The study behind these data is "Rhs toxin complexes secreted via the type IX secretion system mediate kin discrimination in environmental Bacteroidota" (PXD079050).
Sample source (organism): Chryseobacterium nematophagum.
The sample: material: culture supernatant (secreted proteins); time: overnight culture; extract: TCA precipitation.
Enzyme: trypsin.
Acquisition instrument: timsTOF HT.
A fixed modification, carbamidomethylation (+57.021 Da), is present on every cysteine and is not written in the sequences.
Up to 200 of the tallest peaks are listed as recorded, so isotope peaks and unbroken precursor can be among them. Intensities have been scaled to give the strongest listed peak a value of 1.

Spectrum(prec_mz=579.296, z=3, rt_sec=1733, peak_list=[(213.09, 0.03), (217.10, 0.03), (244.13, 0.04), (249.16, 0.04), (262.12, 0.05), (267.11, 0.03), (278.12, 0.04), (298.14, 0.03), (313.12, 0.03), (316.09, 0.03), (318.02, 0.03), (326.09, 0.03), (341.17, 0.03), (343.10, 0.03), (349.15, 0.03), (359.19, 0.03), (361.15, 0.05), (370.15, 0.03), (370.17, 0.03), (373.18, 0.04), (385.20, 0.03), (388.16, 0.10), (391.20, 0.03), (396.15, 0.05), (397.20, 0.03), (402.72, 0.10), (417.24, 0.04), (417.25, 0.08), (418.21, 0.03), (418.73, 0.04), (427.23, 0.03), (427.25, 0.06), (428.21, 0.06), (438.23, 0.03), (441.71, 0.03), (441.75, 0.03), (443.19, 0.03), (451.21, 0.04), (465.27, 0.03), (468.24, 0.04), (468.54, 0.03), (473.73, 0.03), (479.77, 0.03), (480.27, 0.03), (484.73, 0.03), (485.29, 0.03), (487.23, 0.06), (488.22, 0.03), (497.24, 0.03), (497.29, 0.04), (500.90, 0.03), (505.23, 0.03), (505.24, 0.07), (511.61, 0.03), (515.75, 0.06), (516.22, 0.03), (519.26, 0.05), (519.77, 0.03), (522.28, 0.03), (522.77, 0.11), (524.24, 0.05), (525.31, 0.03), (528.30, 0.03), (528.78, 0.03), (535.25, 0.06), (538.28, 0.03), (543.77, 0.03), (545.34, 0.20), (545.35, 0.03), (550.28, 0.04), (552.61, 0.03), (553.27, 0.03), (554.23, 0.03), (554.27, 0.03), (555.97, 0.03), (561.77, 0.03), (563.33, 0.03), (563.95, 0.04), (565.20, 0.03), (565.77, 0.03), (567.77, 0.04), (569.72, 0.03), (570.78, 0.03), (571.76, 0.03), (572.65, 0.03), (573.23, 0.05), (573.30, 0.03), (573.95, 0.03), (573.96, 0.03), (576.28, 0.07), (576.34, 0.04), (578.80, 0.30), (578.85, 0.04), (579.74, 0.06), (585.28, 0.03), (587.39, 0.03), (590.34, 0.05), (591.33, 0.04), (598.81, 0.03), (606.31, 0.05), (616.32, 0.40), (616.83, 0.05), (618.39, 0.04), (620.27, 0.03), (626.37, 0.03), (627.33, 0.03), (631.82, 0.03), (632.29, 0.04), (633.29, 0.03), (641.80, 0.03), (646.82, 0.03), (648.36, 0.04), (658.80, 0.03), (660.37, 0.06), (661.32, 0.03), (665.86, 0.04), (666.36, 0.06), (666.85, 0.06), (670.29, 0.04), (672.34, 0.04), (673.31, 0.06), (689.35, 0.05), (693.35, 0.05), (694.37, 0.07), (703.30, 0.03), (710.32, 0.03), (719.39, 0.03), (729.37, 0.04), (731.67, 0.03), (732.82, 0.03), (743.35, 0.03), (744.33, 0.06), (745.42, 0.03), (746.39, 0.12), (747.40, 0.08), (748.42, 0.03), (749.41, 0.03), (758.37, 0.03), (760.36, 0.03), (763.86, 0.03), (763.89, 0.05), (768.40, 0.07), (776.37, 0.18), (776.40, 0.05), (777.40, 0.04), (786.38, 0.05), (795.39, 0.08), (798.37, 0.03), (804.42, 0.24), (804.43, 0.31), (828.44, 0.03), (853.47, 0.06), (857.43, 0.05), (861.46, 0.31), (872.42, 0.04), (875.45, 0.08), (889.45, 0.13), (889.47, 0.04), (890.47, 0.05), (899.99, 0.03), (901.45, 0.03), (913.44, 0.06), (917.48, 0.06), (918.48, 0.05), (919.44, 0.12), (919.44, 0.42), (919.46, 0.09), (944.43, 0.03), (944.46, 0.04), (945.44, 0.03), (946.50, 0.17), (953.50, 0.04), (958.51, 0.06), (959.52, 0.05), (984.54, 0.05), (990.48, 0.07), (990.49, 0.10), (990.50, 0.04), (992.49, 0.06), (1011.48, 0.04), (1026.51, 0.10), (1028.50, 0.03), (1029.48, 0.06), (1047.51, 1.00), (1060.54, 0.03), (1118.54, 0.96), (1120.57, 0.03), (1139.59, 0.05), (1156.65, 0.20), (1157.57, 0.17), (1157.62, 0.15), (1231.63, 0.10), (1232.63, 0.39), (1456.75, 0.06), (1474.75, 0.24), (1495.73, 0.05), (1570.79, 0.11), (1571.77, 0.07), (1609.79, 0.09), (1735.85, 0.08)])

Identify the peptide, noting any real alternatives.
FNSGVIAGADGSDKIER [0.99]

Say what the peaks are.
  1047.51 y10
  1118.54 y11
  919.44 y8
  616.32 y12++
  804.42 y7
  1474.75 y15
  545.34 y4
  746.39 b8
  1570.79 y16-H2O
  402.72 y7++
  1231.63 y12
  388.16 b4-H2O
  990.49 y9
  417.25 y3
  747.40 b8 iso1
  694.37 y14++
  505.24 b5
  1571.77 y16-NH3
  487.23 b5-H2O
  666.36 y13++ iso1
  515.75 y10-NH3++
  660.37 y5
  1456.75 y15-H2O
  689.35 b7
  786.38 y16-NH3++
  262.12 b2
  729.37 b8-NH3
  672.34 b7-NH3
  665.86 y13++
  349.15 b3
  488.22 b5-NH3
  901.45 y8-H2O